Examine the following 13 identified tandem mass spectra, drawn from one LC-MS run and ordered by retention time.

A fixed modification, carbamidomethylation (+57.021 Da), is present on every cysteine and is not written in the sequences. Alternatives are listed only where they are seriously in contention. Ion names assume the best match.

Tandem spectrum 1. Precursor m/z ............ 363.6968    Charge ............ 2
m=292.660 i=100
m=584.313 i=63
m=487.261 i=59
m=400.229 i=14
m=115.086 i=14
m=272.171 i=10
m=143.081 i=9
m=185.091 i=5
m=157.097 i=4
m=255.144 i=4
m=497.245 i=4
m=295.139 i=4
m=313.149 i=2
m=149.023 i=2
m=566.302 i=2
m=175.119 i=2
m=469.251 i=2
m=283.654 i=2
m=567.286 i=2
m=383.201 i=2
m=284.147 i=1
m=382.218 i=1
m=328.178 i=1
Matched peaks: y1 +R = 175.119, y2 +P = 272.171, y3 +Q = 400.229, y4 +S = 487.261, y5 +P = 584.313, y5^2 = 292.660, y6^2 +A = 328.178, b2 +AA = 143.081, y2-NH3 = 255.144, y3-H2O = 382.218, y3-NH3 = 383.201, y4-H2O = 469.251, y5-H2O = 566.302, y5-NH3 = 567.286, y5-H2O^2 = 283.654, y5-NH3^2 = 284.147, a2 = 115.086, int. PS-CO = 157.097, int. PS = 185.091, int. PSQ-H2O = 295.139, int. PSQ = 313.149
Best match: AAPSQPR
Chance of being right: 99%
Other contenders: n/a

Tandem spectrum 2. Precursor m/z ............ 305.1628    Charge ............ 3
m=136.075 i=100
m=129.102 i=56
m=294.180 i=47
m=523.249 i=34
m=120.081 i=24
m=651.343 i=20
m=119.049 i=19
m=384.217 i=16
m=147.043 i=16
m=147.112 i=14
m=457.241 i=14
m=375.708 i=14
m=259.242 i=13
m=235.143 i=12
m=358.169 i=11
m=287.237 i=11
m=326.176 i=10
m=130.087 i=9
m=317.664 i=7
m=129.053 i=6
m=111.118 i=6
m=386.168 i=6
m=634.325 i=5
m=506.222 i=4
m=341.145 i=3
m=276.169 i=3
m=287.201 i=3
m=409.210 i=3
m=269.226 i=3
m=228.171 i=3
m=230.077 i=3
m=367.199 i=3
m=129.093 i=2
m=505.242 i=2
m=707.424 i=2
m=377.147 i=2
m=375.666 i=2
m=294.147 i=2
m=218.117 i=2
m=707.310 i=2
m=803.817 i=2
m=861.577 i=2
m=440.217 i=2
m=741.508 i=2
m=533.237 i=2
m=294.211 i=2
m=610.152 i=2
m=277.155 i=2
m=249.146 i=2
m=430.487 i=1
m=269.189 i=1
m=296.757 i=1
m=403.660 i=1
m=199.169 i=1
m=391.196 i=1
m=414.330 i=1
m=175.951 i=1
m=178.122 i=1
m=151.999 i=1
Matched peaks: y1 +K = 147.112, y2 +F = 294.180, y3 +D = 409.210, y4 +N = 523.249, y5 +K = 651.343, y5^2 = 326.176, y6^2 +V = 375.708, y1-H2O = 129.102, y1-NH3 = 130.087, y2-H2O = 276.169, y2-NH3 = 277.155, y3-H2O = 391.196, y4-H2O = 505.242, y4-NH3 = 506.222, y5-NH3^2 = 317.664, y6-NH3^2 = 367.199, a2 = 235.143, precursor^2 = 457.241, int. VK = 228.171, int. ND = 230.077, int. KND = 358.169, int. NDF = 377.147, imm(F) = 120.081, imm(Y) = 136.075
Best match: YVKNDFK
Chance of being right: 99%
Other contenders: n/a

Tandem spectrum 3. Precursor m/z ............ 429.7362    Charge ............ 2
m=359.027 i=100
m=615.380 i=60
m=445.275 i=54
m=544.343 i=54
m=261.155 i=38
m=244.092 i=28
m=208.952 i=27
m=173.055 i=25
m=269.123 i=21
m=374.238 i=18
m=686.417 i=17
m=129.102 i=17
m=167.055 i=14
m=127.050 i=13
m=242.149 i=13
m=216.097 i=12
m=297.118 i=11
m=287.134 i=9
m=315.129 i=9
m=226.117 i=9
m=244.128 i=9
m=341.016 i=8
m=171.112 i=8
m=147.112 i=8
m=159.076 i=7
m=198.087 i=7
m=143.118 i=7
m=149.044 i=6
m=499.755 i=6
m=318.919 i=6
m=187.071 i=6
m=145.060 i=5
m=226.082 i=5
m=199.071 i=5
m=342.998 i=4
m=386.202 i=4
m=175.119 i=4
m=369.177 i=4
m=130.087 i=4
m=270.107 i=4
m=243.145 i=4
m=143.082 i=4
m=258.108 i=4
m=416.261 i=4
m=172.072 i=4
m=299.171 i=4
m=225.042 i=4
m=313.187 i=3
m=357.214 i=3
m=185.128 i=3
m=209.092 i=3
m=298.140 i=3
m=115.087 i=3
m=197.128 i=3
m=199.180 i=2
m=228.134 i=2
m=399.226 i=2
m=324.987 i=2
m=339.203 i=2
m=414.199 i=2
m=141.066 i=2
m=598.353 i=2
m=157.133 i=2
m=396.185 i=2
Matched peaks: y1 +K = 147.112, y2 +N = 261.155, y3 +L = 374.238, y4 +A = 445.275, y5 +V = 544.343, y6 +A = 615.380, y7 +A = 686.417, b2 +GD = 173.055, b3 +A = 244.092, b4 +A = 315.129, b5 +V = 414.199, y1-H2O = 129.102, y1-NH3 = 130.087, y2-H2O = 243.145, y2-NH3 = 244.128, y3-NH3 = 357.214, y6-NH3 = 598.353, b3-H2O = 226.082, b4-H2O = 297.118, b5-H2O = 396.185, a2 = 145.060, a3 = 216.097, a4 = 287.134, a5 = 386.202, int. AA-CO = 115.087, int. AA = 143.082, int. AV-CO = 143.118, int. AL-CO = 157.133, int. DA-CO = 159.076, int. AV = 171.112, int. AL = 185.128, int. DA = 187.071, int. LN = 228.134, int. AAV = 242.149, int. DAA = 258.108, int. ALN = 299.171, int. AAVA = 313.187
Best match: GDAAVALNK
Chance of being right: 99%
Other contenders: n/a

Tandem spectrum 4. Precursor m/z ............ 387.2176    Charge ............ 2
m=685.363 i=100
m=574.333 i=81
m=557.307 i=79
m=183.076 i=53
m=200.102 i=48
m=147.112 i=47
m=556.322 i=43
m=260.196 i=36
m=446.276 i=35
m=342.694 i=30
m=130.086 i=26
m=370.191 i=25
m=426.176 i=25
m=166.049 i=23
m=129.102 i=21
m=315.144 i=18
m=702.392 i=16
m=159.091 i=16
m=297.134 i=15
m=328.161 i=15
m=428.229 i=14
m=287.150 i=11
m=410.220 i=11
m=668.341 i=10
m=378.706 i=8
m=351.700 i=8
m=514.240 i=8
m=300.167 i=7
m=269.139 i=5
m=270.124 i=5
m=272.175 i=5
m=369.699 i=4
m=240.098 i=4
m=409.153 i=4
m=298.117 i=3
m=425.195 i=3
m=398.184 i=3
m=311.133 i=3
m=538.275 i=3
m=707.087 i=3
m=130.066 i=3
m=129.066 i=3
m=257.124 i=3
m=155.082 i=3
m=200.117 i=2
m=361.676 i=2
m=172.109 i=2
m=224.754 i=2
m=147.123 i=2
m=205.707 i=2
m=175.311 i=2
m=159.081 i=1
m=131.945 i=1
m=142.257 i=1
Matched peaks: y1 +K = 147.112, y2 +L = 260.196, y3 +W = 446.276, y4 +Q = 574.333, y5 +Q = 702.392, y5^2 = 351.700, b2 +AQ = 200.102, b3 +Q = 328.161, b4 +W = 514.240, y1-H2O = 129.102, y1-NH3 = 130.086, y4-H2O = 556.322, y4-NH3 = 557.307, y5-NH3 = 685.363, b2-NH3 = 183.076, b3-NH3 = 311.133, a2 = 172.109, a3 = 300.167, precursor-NH3^2 = 378.706, int. QQ = 257.124, int. QW-CO = 287.150, int. QW = 315.144, int. QWL = 428.229, imm(W) = 159.091
Best match: AQQWLK
Chance of being right: 99%
Other contenders: n/a

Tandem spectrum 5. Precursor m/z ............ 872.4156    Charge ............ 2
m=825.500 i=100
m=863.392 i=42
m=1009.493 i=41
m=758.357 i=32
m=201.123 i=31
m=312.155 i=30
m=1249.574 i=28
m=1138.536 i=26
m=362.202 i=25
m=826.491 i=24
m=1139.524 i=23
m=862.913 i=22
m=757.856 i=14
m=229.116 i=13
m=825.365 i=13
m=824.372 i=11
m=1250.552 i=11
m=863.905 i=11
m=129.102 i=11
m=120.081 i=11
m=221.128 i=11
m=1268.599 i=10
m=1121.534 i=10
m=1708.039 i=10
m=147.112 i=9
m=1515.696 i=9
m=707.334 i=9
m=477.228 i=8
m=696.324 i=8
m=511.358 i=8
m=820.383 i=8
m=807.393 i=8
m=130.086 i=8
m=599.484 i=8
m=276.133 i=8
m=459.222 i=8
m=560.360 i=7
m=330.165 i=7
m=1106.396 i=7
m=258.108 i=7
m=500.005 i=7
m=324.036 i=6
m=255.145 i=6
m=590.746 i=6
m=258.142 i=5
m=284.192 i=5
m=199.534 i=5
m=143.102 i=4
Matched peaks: y1 +K = 147.112, y3 +SQ = 362.202, y7 = 824.372, y9 +GK = 1009.493, y10 +E = 1138.536, y12^2 +FQ = 707.334, y13^2 +T = 757.856, y14^2 +V = 807.393, b2 +EV = 229.116, b3 +T = 330.165, b4 +F = 477.228, y1-H2O = 129.102, y1-NH3 = 130.086, y2-NH3 = 258.142, b3-H2O = 312.155, b4-H2O = 459.222, b11-NH3 = 1249.574, a2 = 201.123, precursor-H2O^2 = 862.913, precursor-NH3^2 = 863.392, int. QE = 258.108, int. FQ = 276.133, imm(F) = 120.081, y13^2 M+1 = 758.357
Best match: EVTFQEGKEFADSQK isolated at M+1
Chance of being right: 90%
Other contenders: n/a

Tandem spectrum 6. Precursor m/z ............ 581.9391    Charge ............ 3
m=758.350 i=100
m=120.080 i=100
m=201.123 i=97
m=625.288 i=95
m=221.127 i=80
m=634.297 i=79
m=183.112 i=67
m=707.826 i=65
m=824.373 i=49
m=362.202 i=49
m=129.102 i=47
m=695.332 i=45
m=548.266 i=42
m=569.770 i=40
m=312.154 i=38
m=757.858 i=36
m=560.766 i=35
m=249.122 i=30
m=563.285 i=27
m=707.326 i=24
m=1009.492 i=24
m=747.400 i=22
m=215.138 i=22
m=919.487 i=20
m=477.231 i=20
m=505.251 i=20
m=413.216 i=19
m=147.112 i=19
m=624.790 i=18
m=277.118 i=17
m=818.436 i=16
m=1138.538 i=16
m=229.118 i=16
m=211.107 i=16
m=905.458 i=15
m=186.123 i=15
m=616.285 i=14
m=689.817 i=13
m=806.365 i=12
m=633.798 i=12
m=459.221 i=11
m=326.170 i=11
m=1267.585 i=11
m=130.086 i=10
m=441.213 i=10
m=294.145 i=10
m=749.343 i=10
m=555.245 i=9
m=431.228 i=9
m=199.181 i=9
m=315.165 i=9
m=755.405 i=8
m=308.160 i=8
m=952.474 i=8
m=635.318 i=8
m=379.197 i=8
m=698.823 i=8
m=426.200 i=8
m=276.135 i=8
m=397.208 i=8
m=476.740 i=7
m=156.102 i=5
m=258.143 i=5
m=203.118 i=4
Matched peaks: y1 +K = 147.112, y3 +SQ = 362.202, y5 +AD = 548.266, y6 +F = 695.332, y7 +E = 824.373, y8 +K = 952.474, y8^2 = 476.740, y9 +G = 1009.492, y9^2 = 505.251, y10 +E = 1138.538, y10^2 = 569.770, y12^2 +FQ(deam) = 707.826, y13^2 +T = 758.350, b2 +EV = 229.118, b4 +TF = 477.231, b11 = 1267.585, b11^2 = 634.297, y1-H2O = 129.102, y1-NH3 = 130.086, y2-NH3 = 258.143, y7-H2O = 806.365, y10-H2O^2 = 560.766, y12-H2O^2 = 698.823, y13-H2O^2 = 749.343, b2-H2O = 211.107, b3-H2O = 312.154, b4-H2O = 459.221, b11-H2O^2 = 625.288, a2 = 201.123, int. GK = 186.123, int. TF-CO = 221.127, int. TF = 249.122, int. FQ(deam) = 277.118, int. EGK = 315.165, imm(F) = 120.080
Best match: EVTFQ(deam)EGKEFADSQK
Chance of being right: 99%
Other contenders: n/a

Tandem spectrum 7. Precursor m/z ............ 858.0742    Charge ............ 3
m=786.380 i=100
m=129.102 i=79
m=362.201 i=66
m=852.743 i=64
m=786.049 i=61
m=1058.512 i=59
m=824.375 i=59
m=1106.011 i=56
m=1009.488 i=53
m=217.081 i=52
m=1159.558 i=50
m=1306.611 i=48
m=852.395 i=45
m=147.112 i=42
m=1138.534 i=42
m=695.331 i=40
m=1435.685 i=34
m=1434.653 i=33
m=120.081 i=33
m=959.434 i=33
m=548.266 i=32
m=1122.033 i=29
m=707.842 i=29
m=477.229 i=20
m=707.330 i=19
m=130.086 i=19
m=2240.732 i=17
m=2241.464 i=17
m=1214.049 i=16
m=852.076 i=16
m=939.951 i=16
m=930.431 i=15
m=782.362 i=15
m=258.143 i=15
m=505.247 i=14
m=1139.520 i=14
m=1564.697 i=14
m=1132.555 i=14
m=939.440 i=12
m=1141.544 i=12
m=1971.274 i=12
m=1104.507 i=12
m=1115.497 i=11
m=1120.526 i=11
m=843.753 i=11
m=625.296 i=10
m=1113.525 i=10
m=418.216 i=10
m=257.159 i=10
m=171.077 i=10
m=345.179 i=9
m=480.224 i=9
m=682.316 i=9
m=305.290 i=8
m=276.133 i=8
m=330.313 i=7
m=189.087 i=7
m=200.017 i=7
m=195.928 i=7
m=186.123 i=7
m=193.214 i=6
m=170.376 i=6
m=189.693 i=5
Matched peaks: y1 +K = 147.112, y3 +SQ = 362.201, y4 +D = 477.229, y5 +A = 548.266, y6 +F = 695.331, y7 +E = 824.375, y9 +GK = 1009.488, y9^2 = 505.247, y10 +E = 1138.534, y12^2 +FQ = 707.330, y19^2 = 1122.033, y20^3 +L = 786.049, b2 +TD = 217.081, b8 = 959.434, b8^2 = 480.224, b9 +V = 1058.512, b10 +T = 1159.558, b11 +F = 1306.611, b13^2 +QE = 782.362, b16^2 +GKE = 939.440, b19^2 +FAD = 1106.011, y1-H2O = 129.102, y1-NH3 = 130.086, y2-H2O = 257.159, y2-NH3 = 258.143, y3-NH3 = 345.179, y10-H2O = 1120.526, y11-NH3^2 = 625.296, y19-NH3^2 = 1113.525, b10-H2O = 1141.544, b16-H2O^2 = 930.431, a2 = 189.087, precursor-H2O^3 = 852.076, precursor-NH3^3 = 852.395, int. GK = 186.123, int. FQ = 276.133, imm(F) = 120.081, y20^3 M+1 = 786.380
Best match: TDLSQEREVTFQEGKEFADSQK
Chance of being right: 99%
Other contenders: n/a

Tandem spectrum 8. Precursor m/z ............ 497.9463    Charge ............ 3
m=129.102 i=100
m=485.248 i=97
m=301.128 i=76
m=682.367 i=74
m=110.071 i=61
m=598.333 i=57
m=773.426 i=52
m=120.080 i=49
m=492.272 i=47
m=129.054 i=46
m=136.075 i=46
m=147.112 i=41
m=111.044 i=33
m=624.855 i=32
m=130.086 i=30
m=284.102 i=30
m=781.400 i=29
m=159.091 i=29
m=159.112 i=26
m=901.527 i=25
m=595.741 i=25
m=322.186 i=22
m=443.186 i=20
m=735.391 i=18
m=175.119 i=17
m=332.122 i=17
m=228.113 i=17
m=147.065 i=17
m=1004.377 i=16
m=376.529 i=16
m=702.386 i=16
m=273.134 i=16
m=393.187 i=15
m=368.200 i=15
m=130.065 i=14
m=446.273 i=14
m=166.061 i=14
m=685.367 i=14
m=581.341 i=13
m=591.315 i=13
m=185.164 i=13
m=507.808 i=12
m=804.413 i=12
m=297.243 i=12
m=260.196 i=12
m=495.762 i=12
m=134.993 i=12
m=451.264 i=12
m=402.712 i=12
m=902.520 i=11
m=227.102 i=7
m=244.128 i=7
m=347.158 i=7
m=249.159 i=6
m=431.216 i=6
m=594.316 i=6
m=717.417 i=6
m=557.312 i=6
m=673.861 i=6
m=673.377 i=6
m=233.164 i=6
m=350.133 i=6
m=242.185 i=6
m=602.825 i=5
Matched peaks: y1 +K = 147.112, y2 +L = 260.196, y3 +W = 446.273, y5 +QQ = 702.386, y6 +A = 773.426, y7 +K = 901.527, y7^2 = 451.264, y8^2 +L = 507.808, y9^2 +F = 581.341, y10^2 +S = 624.855, y11^2 +D = 682.367, b2 +KD = 244.128, b5 +SFL = 591.315, y1-H2O = 129.102, y1-NH3 = 130.086, y2-H2O = 242.185, y4-NH3 = 557.312, y5-NH3 = 685.367, y11-NH3^2 = 673.861, b2-NH3 = 227.102, precursor-NH3^3 = 492.272, int. DSF-H2O = 332.122, int. DSF = 350.133, imm(F) = 120.080, imm(W) = 159.091
Best match: KDSFLKAQQWLK
Chance of being right: 99%
Other contenders: n/a

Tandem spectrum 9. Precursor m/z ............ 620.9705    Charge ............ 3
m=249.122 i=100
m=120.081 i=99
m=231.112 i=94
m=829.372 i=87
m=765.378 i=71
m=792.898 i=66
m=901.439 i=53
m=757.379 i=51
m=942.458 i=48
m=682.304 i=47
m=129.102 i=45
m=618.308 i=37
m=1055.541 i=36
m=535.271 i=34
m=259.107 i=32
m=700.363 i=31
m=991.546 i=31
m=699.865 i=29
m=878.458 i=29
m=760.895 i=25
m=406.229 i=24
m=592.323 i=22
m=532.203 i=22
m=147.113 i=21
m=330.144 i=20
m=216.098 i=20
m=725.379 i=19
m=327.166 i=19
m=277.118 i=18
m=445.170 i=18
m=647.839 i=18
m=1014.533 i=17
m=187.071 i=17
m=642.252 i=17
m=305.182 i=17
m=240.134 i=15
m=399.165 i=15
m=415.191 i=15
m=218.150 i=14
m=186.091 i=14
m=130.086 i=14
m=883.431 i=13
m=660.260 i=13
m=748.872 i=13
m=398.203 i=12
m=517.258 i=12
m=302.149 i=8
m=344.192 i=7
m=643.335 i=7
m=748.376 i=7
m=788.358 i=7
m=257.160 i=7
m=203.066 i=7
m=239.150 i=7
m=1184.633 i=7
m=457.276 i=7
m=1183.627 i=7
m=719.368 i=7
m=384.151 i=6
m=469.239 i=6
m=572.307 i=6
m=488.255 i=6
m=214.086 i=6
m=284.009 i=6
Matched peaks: y1 +K = 147.113, y2 +A = 218.150, y3 +S = 305.182, y4 +T = 406.229, y5 +E = 535.271, y6 +M(ox) = 682.304, y7 +F = 829.372, y7^2 = 415.191, y8 +L = 942.458, y9 +L = 1055.541, y10 +K = 1183.627, y10^2 = 592.323, y12^2 +SQ = 699.865, y13^2 +D = 757.379, y14^2 +A = 792.898, b2 +EF = 277.118, y1-H2O = 129.102, y1-NH3 = 130.086, y5-H2O = 517.258, y6-CH4SO = 618.308, y7-CH4SO = 765.378, y8-CH4SO = 878.458, y9-CH4SO = 991.546, y11-NH3^2 = 647.839, y13-CH4SO^2 = 725.379, y13-H2O^2 = 748.376, y13-NH3^2 = 748.872, y14-CH4SO^2 = 760.895, b2-H2O = 259.107, b3-H2O = 330.144, b4-H2O = 445.170, b5-H2O = 532.203, b6-H2O = 660.260, b7-H2O = 788.358, b8-H2O = 901.439, b9-H2O = 1014.533, a2 = 249.122, int. AD = 187.071, int. DS = 203.066, int. SQ = 216.098, int. QK = 257.160, int. SQK = 344.192, int. SQKL = 457.276, imm(F) = 120.081, y12^2 M+1 = 700.363, y10 M+1 = 1184.633
Best match: EFADSQKLLFM(ox)ETSAK
Chance of being right: 99%
Other contenders: n/a

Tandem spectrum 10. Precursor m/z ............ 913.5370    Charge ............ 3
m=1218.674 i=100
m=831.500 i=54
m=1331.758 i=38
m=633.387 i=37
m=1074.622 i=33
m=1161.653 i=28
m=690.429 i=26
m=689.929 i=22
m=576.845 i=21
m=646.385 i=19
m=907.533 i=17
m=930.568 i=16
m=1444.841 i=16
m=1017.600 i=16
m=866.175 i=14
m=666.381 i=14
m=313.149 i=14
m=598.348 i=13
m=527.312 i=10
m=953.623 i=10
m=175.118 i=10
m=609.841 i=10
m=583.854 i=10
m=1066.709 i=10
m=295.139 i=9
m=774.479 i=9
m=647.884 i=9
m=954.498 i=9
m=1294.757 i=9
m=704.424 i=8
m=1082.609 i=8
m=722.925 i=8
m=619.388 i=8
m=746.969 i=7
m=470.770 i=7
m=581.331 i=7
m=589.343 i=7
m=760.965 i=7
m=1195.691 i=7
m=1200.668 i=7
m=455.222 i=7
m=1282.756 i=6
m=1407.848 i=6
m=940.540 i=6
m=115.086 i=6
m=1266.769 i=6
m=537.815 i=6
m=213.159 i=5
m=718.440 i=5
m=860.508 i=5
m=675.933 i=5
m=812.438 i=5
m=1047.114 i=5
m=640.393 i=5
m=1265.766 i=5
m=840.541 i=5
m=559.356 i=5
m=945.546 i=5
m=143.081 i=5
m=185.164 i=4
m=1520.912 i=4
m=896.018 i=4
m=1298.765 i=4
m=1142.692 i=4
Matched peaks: y1 +R = 175.118, y5 = 559.356, y6 +S = 646.385, y7 +K = 774.479, y8 +G = 831.500, y9 +V = 930.568, y10 +S = 1017.600, y11 +G = 1074.622, y11^2 = 537.815, y12 +S = 1161.653, y12^2 = 581.331, y13 +G = 1218.674, y13^2 = 609.841, y14 +L = 1331.758, y14^2 = 666.381, y15 +L = 1444.841, y15^2 = 722.925, y22^2 = 1142.692, y25^2 +PSQ = 1298.765, y25^3 = 866.175, b2 +AA = 143.081, b5 +PSQ = 455.222, b10 = 1082.609, b11 +L = 1195.691, b11^2 = 598.348, b12 +V = 1294.757, b12^2 = 647.884, b13 +L = 1407.848, b13^2 = 704.424, b14 +L = 1520.912, b14^2 = 760.965, b21^2 = 1047.114, y13-H2O = 1200.668, b11-H2O^2 = 589.343, b18-H2O^2 = 896.018, b19-H2O^2 = 945.546, a2 = 115.086, a12 = 1266.769, precursor-H2O^3 = 907.533, int. LV-CO = 185.164, int. LV = 213.159, int. PSQ-H2O = 295.139, int. PSQ = 313.149
Best match: AAPSQPRVFKLVLLGSGSVGKSSLALR
Chance of being right: 99%
Other contenders: n/a

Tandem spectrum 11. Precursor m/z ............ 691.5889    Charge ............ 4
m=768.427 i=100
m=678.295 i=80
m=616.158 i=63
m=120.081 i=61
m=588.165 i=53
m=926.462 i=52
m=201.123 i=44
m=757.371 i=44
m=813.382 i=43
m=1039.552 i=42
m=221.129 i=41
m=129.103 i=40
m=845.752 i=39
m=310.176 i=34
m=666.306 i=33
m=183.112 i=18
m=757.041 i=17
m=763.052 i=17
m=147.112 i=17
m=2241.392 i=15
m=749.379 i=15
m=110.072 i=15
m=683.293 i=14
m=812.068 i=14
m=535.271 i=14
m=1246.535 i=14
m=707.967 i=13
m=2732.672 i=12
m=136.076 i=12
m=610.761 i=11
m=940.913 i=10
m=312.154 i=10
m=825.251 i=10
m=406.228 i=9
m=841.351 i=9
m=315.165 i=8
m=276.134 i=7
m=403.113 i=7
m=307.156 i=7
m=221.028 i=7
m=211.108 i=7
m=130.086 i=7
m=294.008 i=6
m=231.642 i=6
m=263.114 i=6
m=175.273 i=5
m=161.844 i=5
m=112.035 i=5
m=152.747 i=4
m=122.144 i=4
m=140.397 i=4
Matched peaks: y1 +K = 147.112, y4 +TSA = 406.228, y5 +E = 535.271, y6 +M = 666.306, y7 +F = 813.382, y8 +L = 926.462, y9 +L = 1039.552, y13^2 = 749.379, y20^3 = 763.052, y21^3 +F = 812.068, y22^3 +T = 845.752, y1-H2O = 129.103, y1-NH3 = 130.086, b2-H2O = 211.108, b3-H2O = 312.154, a2 = 201.123, int. EGK = 315.165, imm(F) = 120.081
Best match: EVTFQEGKEFADSQKLLFMETSAK
Chance of being right: 90%
Other contenders: n/a

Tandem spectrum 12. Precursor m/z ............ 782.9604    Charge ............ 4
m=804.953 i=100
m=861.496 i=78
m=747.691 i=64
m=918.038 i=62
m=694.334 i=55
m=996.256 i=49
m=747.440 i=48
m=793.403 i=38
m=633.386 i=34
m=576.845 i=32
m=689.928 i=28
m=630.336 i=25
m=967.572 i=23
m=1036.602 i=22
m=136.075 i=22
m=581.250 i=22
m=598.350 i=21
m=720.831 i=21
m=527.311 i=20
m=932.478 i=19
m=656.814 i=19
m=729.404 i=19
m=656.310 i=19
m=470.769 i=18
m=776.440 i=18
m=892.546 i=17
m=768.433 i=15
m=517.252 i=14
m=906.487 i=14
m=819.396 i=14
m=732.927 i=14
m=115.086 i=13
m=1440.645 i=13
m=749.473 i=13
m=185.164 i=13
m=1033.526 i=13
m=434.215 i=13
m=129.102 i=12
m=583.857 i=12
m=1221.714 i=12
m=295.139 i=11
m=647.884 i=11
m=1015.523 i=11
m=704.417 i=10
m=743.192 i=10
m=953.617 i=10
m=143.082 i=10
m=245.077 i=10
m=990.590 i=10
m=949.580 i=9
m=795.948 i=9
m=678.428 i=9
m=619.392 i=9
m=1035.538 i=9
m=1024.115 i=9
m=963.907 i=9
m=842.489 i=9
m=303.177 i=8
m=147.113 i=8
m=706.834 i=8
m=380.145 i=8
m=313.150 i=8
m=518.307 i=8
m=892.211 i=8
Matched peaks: y1 +K = 147.113, y5 = 678.428, y6 +A = 749.473, y8 +SL = 949.580, y9 +S = 1036.602, y11 +GK = 1221.714, y14^2 +GSV = 732.927, y15^2 +S = 776.440, y16^2 +G = 804.953, y18^2 +LL = 918.038, y19^2 +V = 967.572, y20^2 +L = 1024.115, y25^3 = 892.211, y27^3 +SQ = 963.907, y28^3 +P = 996.256, y28^4 = 747.440, b2 +AA = 143.082, b11^2 = 598.350, b12^2 +V = 647.884, b13^2 +L = 704.417, b17^2 = 861.496, y1-H2O = 129.102, y16-H2O^2 = 795.948, a2 = 115.086, int. PSQ-H2O = 295.139, int. PSQ = 313.150, imm(Y) = 136.075, y28^4 M+1 = 747.691, y25^3 M+1 = 892.546
Best match: AAPSQPRVFKLVLLGSGSVGKSSLALRYVK
Chance of being right: 99%
Other contenders: n/a

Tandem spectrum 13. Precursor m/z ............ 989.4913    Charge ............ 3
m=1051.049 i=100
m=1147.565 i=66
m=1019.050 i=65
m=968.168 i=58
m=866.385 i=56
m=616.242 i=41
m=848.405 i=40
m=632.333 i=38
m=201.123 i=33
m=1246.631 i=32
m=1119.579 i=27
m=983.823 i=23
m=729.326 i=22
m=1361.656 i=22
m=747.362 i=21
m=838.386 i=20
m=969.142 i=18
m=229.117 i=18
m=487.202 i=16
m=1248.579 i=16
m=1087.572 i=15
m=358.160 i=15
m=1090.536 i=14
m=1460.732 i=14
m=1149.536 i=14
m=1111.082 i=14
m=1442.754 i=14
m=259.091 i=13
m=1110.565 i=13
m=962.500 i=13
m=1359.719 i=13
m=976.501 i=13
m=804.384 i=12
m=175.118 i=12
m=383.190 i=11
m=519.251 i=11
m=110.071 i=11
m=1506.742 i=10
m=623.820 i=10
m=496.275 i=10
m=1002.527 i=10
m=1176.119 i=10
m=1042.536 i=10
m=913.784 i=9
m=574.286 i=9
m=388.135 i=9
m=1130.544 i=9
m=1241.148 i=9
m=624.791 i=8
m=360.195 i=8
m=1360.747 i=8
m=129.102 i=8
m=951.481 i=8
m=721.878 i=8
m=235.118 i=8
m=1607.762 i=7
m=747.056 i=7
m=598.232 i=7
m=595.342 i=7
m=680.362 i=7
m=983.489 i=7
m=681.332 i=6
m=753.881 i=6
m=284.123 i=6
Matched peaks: y1 +R = 175.118, y4 +SQE = 519.251, y5 +L = 632.333, y6 +D = 747.362, y7 +T = 848.405, y8 +K = 976.501, y9 +N = 1090.536, y10 +G = 1147.565, y10^2 = 574.286, y11 +V = 1246.631, y11^2 = 623.820, y12 +L = 1359.719, y12^2 = 680.362, y13 +M(ox) = 1506.742, y13^2 = 753.881, y18^2 = 1002.527, y19^2 +P = 1051.049, y20^2 +H = 1119.579, y21^2 +L = 1176.119, b2 +DL = 229.117, b3 +E = 358.160, b4 +E = 487.202, b5 +E = 616.242, b6 +L = 729.326, b7 +H = 866.385, b11 = 1248.579, b11^2 = 624.791, b12 +L = 1361.656, b12^2 = 681.332, b13 +V = 1460.732, b14 +M(ox) = 1607.762, b14^2 = 804.384, b20^2 = 1110.565, y10-NH3 = 1130.544, y13-CH4SO = 1442.754, y13-CH4SO^2 = 721.878, y19-CH4SO^2 = 1019.050, y19-NH3^2 = 1042.536, y20-CH4SO^2 = 1087.572, b5-H2O = 598.232, a2 = 201.123, a7 = 838.386, precursor-CH4SO^3 = 968.168, precursor-H2O^3 = 983.489, precursor-NH3^3 = 983.823, int. HP = 235.118, int. EE = 259.091, int. PGE = 284.123, int. LVM(ox) = 360.195, int. PGEV = 383.190, int. EEE = 388.135, int. PGEVL = 496.275, int. PGEVLV = 595.342, imm(H) = 110.071
Best match: DLEEELHPGEVLVM(ox)LVGNKTDLSQER
Chance of being right: 99%
Other contenders: n/a

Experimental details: In terms of species, the sample is from Homo sapiens. The peptides come from proteins digested with trypsin. Tandem mass spectra were obtained by HCD.